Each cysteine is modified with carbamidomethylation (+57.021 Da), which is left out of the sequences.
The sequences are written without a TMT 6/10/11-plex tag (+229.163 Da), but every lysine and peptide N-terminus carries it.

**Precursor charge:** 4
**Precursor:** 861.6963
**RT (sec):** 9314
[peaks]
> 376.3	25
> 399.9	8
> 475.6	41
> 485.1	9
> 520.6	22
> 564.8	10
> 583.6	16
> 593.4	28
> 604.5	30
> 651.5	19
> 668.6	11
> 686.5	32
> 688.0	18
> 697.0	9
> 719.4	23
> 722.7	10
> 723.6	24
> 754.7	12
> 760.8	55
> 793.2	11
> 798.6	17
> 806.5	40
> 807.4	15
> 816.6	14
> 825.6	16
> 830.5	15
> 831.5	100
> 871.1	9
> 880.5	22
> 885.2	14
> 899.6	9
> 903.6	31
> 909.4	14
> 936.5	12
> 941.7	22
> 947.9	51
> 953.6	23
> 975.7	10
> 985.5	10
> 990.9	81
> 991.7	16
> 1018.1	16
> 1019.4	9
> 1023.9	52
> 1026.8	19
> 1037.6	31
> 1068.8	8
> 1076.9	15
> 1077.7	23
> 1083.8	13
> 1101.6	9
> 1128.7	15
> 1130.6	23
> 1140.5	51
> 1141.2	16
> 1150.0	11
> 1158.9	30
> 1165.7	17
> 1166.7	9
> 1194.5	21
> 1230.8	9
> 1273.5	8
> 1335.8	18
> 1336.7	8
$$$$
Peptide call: PGGPLFTSAAYTAVLHHSQNPDFSDEVK
Chance of being right: 99%
Explained intensity: 60%; Backbone bonds with an ion: 17 of 27; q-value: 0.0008; Protein match: Dedicator of cytokinesis protein 10 (DOCK10, Q96BY6); Position in protein: 720-747; Observed mass: 3442.756 Da; Stretches of unproven order: P1-L5, S8-A10, Y11-T12, A13-V14, Q19-N20, P21-D22
Matched peaks: y1 (376.3), y2 (475.6), y3 (604.5), y4 (719.4), y5 (806.5), y6 (953.6), y8 (1165.7), y8^2+ (583.6), y12^2+ (816.6), y13^2+ (885.2), y14^2+ (941.7), y16^2+ (1026.8), y18^2+ (1158.9), y21^2+ (1273.5), b5 (651.5), b6 (798.6), b7 (899.6), b10 (1128.7), b17^2+ (975.7), b18^2+ (1019.4), b20^2+ (1140.5), b20^3+ (760.8), b22^3+ (831.5), b25^3+ (947.9), b27^3+ (1023.9), y6-17 (936.5), b26^3+ or y15^2+ (990.9), y5 M+1 (807.4), y8 M+1 (1166.7)

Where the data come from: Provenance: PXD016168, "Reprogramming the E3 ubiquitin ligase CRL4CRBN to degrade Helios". Organism(s): Homo sapiens. Experimental condition: run type: fraction series; strain: Jurkat; material: cells; health: T-cell acute lymphoblastic leukemia cell line; time: 4 hours; tmt channels: vehicle (DMSO) x3, ALV1 1 µM, ALV2 1 µM; fraction: 23. Protein digestion was performed with trypsin. Run on Orbitrap Fusion Lumos, fragmented with CID. The fragment scans are low resolution (about ±0.5 m/z).